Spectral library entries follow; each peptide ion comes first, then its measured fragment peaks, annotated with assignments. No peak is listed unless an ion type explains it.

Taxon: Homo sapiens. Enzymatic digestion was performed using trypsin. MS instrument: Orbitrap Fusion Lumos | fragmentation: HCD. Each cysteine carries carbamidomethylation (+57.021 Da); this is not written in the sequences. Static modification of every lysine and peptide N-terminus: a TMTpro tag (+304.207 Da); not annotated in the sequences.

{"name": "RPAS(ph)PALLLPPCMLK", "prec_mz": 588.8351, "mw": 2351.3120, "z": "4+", "mz_values": [1303.743,1205.766,1190.659,1049.581,952.526,855.473,829.443,698.426,695.444,652.375,638.378,603.387,595.834,581.836,564.403,546.845,539.292,525.293,490.303,486.183,482.750,476.767,461.314,451.319,355.143,349.716,305.214,258.090,230.095], "intensity_values": [86,41,31,27,177,100,30,79,196,999,145,197,730,108,311,174,317,466,57,24,114,60,29,507,119,110,39,27,27], "ion": ["b9","b9-98","b8","y6","y5","y4","b12(2+)","b4-98","y3","b9(2+)","y8(2+)","b9-98(2+)","b8(2+)","y7(2+)","y2","b8-98(2+)","b7(2+)","y6(2+)","b7-98(2+)","PPCM internal","b6(2+)","y5(2+)","b1","y1","PPC internal","b4-98(2+)","intact tag","PC internal","PC-28 internal"]}
Confidence: 99%

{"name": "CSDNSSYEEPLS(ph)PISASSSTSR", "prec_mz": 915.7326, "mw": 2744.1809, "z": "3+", "mz_values": [1655.716,1400.698,1376.557,1369.635,1348.561,1271.656,1247.516,1174.603,1118.472,1061.519,992.499,955.409,937.399,895.447,868.377,782.362,781.346,695.331,685.320,667.303,636.332,624.294,587.806,537.262,531.264,465.245,378.142,305.214,293.112,259.092,211.143,183.149,136.075], "intensity_values": [87,98,815,135,122,699,431,167,220,286,999,414,394,172,209,968,201,243,262,201,255,247,82,118,442,133,254,271,111,82,78,190,303], "ion": ["b12-98","y14-98","b9","y13","a9","y13-98","b8","y12-98","b7","y11-98","y10","b6","b6-18","y9","b5","y8","b4","y7","y13(2+)","b3","y13-98(2+)","y6","y12-98(2+)","y5","y11-98(2+)","b1","PLS(ph) internal","intact tag","YE internal","EE internal","PL internal","PL-28 internal","imm. Y"]}
Confidence: 99%

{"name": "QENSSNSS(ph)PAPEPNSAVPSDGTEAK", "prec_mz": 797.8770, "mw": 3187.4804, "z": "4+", "mz_values": [1612.677,1386.583,1288.607,1120.517,1108.579,1090.567,1051.495,1011.526,964.464,924.494,850.421,809.468,788.913,763.389,752.446,676.358,651.399,596.266,587.230,562.315,554.793,545.787,522.356,469.239,451.319,438.197,433.272,370.171,305.213,300.118,299.134,281.123], "intensity_values": [142,254,118,463,999,274,109,108,508,135,169,205,189,145,96,161,314,103,112,100,645,225,678,231,732,89,103,254,105,138,178,178], "ion": ["b12","b10","b10-98","b8-98","y8","y8-18","b7","y7","b6","y6","b5","y5","y13(2+)","b4","y4","b3","y3","PEPNSA internal","PSDGTE internal","b2","y8(2+)","y8-18(2+)","y2","PNSAV internal","y1","PEPN internal","b1","PNSA internal","intact tag","PSD internal","PNS internal","PNS-18 internal"]}
Confidence: 98%